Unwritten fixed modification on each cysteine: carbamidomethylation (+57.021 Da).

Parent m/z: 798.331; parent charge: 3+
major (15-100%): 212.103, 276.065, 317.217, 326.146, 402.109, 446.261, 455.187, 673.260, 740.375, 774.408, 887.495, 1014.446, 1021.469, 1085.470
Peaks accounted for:
  276.065 b2
  317.217 y3
  326.146 PNN internal
  402.109 b4-H2O
  446.261 y4
  455.187 PNNE internal
  673.260 b7-H2O
  740.375 y6
  1014.446 y8
  1085.470 y9
Proposed sequence: CDGSLGTYPNNEACNFM[Oxidation]EGIK
Conf.: 0.90
Calculated monoisotopic mass: 2391.9770 Da; Cleavages seen: 6 of 20; Measured neutral mass: 2391.971 Da; Order not shown by the fragments: C1-D2, G3-E12, C14-N15, F16-M17, G19-K21

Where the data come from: Sample details: organism: Thalassiosira pseudonana; strain: CCMP1335; material: whole cells; treatment: cobalt added (no zinc); time: log phase; medium: EDTA-buffered trace metal seawater medium. Digestion of the proteins employed trypsin. Acquired on Q Exactive.